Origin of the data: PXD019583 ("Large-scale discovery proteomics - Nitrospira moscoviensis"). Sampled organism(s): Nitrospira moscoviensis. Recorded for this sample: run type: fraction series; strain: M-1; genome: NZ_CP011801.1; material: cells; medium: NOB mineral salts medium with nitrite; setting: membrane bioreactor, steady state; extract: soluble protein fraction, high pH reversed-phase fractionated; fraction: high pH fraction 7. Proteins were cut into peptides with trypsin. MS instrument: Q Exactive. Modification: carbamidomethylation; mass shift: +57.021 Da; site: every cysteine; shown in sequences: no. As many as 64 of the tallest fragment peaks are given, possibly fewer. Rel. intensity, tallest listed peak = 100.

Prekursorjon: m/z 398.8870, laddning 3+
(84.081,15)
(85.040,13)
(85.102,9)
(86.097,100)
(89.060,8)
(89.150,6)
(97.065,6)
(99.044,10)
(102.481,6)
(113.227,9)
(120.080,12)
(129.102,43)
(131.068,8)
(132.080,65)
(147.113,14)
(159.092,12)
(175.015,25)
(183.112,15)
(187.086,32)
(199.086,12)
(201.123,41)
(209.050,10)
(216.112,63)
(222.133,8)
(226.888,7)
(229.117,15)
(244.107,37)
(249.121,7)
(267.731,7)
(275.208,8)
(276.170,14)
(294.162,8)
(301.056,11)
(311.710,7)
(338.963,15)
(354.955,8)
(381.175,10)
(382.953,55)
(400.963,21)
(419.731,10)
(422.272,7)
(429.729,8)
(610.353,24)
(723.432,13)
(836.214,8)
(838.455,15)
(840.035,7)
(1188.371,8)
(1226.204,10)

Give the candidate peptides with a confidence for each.
GWLDLSTFKK, probability 99%

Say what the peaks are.
147.113 = y1 | 275.208 = y2 | 422.272 = y3 | 610.353 = y5 | 723.432 = y6 | 838.455 = y7 | 419.731 = y7^2+ | 244.107 = b2 | 129.102 = y1-H2O | 216.112 = a2 | 84.081 = K-NH3 immonium | 86.097 = L/I immonium | 120.080 = F immonium | 159.092 = W immonium

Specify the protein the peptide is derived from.
Uncharacterized protein (NITMOv2_1725, A0A0K2GB22), residues 178 to 187.

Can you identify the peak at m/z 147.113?
The ion y1 accounts for m/z 147.113: the last residue (K), charge 1+.

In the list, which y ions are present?
y1, y2, y3, y5, y6 and y7.

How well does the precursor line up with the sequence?
The error is -4.4 ppm relative to the theoretical m/z of 398.8888.